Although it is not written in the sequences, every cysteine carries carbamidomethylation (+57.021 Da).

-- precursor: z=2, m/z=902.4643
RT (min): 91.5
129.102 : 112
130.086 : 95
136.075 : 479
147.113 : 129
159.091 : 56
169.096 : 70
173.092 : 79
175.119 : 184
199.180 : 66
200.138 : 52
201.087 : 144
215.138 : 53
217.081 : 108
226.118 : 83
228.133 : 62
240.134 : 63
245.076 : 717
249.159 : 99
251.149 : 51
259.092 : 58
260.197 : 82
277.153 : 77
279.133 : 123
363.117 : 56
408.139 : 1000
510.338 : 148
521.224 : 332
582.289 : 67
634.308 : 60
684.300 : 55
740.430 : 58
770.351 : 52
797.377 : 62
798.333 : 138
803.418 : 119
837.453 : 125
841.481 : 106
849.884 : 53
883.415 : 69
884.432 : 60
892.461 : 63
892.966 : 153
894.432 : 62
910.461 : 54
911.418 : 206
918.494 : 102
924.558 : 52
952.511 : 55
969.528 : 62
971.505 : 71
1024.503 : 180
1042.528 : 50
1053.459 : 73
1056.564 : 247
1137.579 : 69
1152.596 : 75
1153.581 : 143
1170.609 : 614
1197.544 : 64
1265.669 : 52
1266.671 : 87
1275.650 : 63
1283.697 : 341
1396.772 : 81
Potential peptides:
1. DEYLINSQTTEHIIK [confident]
PTMs: none
Formula: C79H126N20O28
Monoisotopic mass: 1802.9050 Da
Precursor mass error: +5.0 ppm
Matched intensity: 63%
Bond coverage: 11 of 14
Protein: Isoleucine--tRNA ligase, mitochondrial (Iars2, Q8BIJ6)
Species: Mus musculus
Order not shown by the fragments: D1-E2, T10-E11, H12-I13
Interpreted peaks: 129.102 y1-H2O | 130.086 y1-NH3 | 136.075 immonium Y | 147.113 y1 | 200.138 int IN-CO | 217.081 a2 | 228.133 int IN | 245.076 b2 | 249.159 int YL-CO | 251.149 int HI | 260.197 y2 | 277.153 int YL | 408.139 b3 | 510.338 y4 | 521.224 b4 | 634.308 b5 | 740.430 y6 | 841.481 y7 | 952.511 y8-NH3 | 969.528 y8 | 1056.564 y9 | 1152.596 y10-H2O | 1153.581 y10-NH3 | 1170.609 y10 | 1266.671 y11-NH3 | 1283.697 y11 | 1396.772 y12

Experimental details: This sample is of Mus musculus origin. Conditions of this sample: genotype: wild type. Cleavage enzyme: trypsin. Spectra were acquired by HCD fragmentation; the instrument was Q Exactive Plus.